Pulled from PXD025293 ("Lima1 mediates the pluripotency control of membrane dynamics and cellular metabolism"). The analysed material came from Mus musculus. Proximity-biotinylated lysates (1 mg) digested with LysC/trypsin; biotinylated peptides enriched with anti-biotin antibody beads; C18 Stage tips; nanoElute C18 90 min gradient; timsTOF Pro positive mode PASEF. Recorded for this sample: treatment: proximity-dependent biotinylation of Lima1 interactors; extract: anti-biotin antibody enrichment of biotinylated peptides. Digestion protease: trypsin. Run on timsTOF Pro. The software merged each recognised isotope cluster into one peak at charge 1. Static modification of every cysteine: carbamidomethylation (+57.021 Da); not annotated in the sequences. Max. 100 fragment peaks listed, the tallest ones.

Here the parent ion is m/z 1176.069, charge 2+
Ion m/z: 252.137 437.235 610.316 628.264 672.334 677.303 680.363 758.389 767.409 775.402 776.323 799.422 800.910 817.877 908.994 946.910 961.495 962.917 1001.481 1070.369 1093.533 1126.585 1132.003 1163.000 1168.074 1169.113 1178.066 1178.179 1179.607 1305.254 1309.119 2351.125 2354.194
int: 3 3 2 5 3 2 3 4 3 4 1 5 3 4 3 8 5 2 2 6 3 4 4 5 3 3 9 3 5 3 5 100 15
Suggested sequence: ITQSHLSWYFSPETEELQR
Conf.: about even, 60%
Observed mass: 2350.123 Da
Fragment ions: b6 = 680.363, b7 = 767.409, y6 = 775.402, y8 = 1001.481, precursor = 2351.125